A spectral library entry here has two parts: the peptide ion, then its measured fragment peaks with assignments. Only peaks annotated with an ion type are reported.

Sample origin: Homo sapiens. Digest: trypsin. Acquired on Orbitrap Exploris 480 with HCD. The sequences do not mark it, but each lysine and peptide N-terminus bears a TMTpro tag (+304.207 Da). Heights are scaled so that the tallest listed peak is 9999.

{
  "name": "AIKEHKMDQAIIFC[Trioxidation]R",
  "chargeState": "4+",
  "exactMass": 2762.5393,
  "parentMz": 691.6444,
  "peaks": [[110.071, 2101, "imm. H"], [112.087, 401, "imm. R-NH3"], [120.081, 842, "imm. F"], [157.109, 209, "y1-H2O"], [158.093, 749, "y1-NH3"], [175.119, 9999, "y1"], [247.075, 208, "internal MD"], [305.215, 1802, "intact tag"], [326.113, 3188, "y2"], [376.252, 497, "b1"], [473.181, 1783, "y3"], [489.336, 281, "b2"], [525.843, 189, "b4++"], [586.266, 652, "y4"], [622.708, 510, "b8+++"], [665.394, 734, "b9+++"], [687.379, 1034, "precursor-NH3++++"], [689.073, 793, "b10+++"], [726.769, 297, "b11+++"]]
}
Confidence: fairly confident

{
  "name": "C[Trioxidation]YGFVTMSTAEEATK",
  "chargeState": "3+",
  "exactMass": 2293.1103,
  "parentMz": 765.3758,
  "peaks": [[120.081, 6869, "imm. F"], [136.076, 3454, "imm. Y"], [305.215, 5533, "intact tag"], [451.320, 9999, "y1"], [456.208, 6631, "b1"], [552.368, 7391, "y2"], [591.278, 1195, "a2"], [619.271, 7089, "b2"], [623.405, 4708, "y3"], [676.293, 9927, "b3"], [734.439, 1063, "y4-H2O"], [752.449, 2035, "y4"], [795.366, 4456, "a4"], [823.361, 5014, "b4"], [881.490, 1123, "y5"], [922.428, 882, "b5"], [1005.467, 1431, "b6-H2O"]]
}
Confidence: fairly confident

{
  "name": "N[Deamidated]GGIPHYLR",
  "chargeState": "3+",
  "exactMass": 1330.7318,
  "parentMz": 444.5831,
  "peaks": [[110.071, 9999, "imm. H"], [112.087, 1161, "imm. R-NH3"], [136.076, 2010, "imm. Y"], [158.093, 970, "y1-NH3"], [175.119, 6128, "y1"], [271.177, 504, "y2-NH3"], [288.204, 685, "y2"], [294.667, 1826, "y4++"], [305.215, 3717, "intact tag"], [343.193, 512, "y5++"], [420.242, 2005, "b1"], [451.266, 1644, "y3"], [477.263, 920, "b2"], [506.289, 911, "a3"], [534.285, 3834, "b3"], [588.326, 1932, "y4"], [619.374, 1075, "a4"], [647.368, 810, "b4"], [685.379, 2176, "y5"]]
}
Confidence: confident